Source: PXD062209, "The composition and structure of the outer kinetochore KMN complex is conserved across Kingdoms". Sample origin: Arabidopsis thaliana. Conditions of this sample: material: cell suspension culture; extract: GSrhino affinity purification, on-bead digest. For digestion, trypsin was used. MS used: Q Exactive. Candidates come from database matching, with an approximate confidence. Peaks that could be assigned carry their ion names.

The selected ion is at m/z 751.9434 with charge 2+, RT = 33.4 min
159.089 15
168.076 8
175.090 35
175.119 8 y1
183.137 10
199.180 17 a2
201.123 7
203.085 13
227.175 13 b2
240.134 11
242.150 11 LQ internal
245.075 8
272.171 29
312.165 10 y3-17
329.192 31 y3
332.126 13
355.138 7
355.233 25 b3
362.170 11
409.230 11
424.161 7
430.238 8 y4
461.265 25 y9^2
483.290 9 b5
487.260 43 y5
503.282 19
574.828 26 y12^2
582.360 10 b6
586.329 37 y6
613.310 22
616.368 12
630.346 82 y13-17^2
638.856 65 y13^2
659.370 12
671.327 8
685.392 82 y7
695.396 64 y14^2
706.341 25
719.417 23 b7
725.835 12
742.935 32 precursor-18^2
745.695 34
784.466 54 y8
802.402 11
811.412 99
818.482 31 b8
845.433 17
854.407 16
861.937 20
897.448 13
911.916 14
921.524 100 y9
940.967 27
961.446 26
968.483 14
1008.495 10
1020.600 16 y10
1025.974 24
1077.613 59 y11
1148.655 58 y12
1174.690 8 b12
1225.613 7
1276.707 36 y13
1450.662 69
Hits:
* ILQAGVHVVVGTPGR	confident
Modified residues: none
Molecular formula: C67H115N21O18
Calculated monoisotopic mass: 1501.8729 Da
Error: -0.4 ppm
Matched intensity: 58%
Bond coverage: 13 of 14
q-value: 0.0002
Observed mass: 1501.872 Da
Another precursor seems to contribute: AMEVDEKPTEDYNDIGGLEK, 3+, precursor 751.68. Ions: b2 203.085, b3 332.126, y5 503.282, y6 616.368, y8 845.433, y9 1008.495, y13 1450.662